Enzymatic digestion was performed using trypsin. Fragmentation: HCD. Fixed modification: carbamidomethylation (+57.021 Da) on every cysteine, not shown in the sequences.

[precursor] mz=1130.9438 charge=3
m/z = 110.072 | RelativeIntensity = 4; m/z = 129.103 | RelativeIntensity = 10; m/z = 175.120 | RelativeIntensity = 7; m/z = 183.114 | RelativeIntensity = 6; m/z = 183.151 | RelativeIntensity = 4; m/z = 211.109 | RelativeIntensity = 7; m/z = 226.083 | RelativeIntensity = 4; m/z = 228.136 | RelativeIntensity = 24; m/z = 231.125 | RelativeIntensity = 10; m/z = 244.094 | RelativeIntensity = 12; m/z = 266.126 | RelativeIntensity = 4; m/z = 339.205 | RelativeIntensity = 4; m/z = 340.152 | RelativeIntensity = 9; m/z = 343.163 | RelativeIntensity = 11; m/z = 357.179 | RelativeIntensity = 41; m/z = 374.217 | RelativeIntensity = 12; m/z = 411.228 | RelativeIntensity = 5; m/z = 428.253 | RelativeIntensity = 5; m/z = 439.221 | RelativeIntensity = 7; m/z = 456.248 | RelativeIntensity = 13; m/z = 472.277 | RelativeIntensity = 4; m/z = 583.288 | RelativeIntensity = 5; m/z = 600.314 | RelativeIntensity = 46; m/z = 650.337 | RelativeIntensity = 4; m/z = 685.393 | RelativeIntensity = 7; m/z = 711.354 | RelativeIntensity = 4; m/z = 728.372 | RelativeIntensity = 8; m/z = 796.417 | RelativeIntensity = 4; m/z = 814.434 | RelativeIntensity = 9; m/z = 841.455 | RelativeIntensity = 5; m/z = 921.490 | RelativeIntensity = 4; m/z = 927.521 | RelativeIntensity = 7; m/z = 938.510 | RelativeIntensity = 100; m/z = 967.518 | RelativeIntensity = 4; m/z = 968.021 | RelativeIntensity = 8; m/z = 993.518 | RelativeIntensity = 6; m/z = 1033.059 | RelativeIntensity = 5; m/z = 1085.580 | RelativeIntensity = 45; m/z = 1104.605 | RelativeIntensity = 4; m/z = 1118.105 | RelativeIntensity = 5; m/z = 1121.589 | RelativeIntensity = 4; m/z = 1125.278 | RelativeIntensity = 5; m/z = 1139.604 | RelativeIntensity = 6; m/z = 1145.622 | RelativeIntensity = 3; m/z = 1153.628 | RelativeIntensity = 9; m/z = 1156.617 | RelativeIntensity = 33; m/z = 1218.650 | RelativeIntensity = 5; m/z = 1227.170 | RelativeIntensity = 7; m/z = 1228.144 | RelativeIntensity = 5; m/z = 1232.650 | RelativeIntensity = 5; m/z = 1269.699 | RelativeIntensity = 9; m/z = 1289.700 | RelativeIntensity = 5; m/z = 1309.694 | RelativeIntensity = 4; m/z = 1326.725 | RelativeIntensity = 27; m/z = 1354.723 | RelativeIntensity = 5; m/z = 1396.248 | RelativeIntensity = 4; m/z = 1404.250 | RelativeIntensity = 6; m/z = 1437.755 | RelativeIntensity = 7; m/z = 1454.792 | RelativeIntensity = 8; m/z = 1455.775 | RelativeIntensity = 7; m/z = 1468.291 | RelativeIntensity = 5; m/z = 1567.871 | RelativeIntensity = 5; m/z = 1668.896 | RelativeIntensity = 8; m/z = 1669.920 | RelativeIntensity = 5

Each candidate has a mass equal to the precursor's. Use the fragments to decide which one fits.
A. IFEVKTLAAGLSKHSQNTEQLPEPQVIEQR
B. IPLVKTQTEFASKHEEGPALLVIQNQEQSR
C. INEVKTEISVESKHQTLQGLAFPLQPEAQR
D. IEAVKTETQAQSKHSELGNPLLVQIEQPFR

Select C (INEVKTEISVESKHQTLQGLAFPLQPEAQR).

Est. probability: 99%
Ion assignments:
- Imm-H, 110.072
- y1, 175.120
- b2-NH3, 211.109
- internal NE-H2O, 226.083
- b2, 228.136
- internal NE, 244.094
- internal HQ, 266.126
- internal PLQ, 339.205
- b3-NH3, 340.152
- internal NEV, 343.163
- b3, 357.179
- y3, 374.217
- a4, 428.253
- b4-NH3, 439.221
- b4, 456.248
- internal KTEI, 472.277
- y5-NH3, 583.288
- y5, 600.314
- b6, 685.393
- y6-NH3, 711.354
- y6, 728.372
- b7-H2O, 796.417
- b7, 814.434
- y7, 841.455
- y8-NH3, 921.490
- b8, 927.521
- y8, 938.510
- y17 2+, 967.518
- y17 2+ iso1, 968.021
- b18 2+, 1033.059
- y9, 1085.580
- b20 2+, 1118.105
- prec-NH3 3+, 1125.278
- y20 2+, 1139.604
- b21 2+, 1153.628
- y10, 1156.617
- b22-NH3 2+, 1218.650
- b22 2+, 1227.170
- y22 2+, 1232.650
- y11, 1269.699
- y12-NH3, 1309.694
- y12, 1326.725
- b25 2+, 1396.248
- y25 2+, 1404.250
- y13-NH3, 1437.755
- y13, 1454.792
- y26 2+, 1468.291
- y14, 1567.871
- y15, 1668.896